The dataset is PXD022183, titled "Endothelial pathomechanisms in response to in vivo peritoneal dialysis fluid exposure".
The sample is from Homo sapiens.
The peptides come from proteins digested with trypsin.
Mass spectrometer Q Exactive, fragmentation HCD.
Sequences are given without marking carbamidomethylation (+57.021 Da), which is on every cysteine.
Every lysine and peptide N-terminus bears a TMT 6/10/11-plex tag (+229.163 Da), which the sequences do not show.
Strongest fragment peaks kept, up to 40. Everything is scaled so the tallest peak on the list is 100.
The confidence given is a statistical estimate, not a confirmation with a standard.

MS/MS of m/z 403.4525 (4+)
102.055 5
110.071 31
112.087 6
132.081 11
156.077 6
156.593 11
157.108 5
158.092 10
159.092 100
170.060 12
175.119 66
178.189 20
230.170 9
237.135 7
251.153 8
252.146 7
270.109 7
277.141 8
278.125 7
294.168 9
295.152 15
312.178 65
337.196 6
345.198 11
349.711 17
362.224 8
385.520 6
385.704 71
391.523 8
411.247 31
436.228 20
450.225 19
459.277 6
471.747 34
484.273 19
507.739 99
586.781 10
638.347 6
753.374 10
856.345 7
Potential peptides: {"DRPGDEDWVHR": "firm"}
Mods: only the fixed ones
Chemical formula: C66[13C]4H104N21[15N]O22
Precursor mass error: +0.5 ppm
Share of listed intensity explained: 76%
Bonds covered: 8 of 10
Fragment ions: imm W 159.092, b7^2+ 507.739, b5^2+ 385.704, y1 175.119, y2 312.178, y3 411.247, imm H 110.071, b6^2+ 450.225, b2-NH3 484.273, y2-NH3 295.152, y2^2+ 156.593, b1 345.198, y1-NH3 158.092, b5-NH3 753.374, intact tag 230.170, y2-H2O 294.168, b2^2+ 251.153, internal VH 237.135, internal PGD 270.109, imm R-NH3 112.087, b4-NH3 638.347, y1-H2O 157.108, imm E 102.055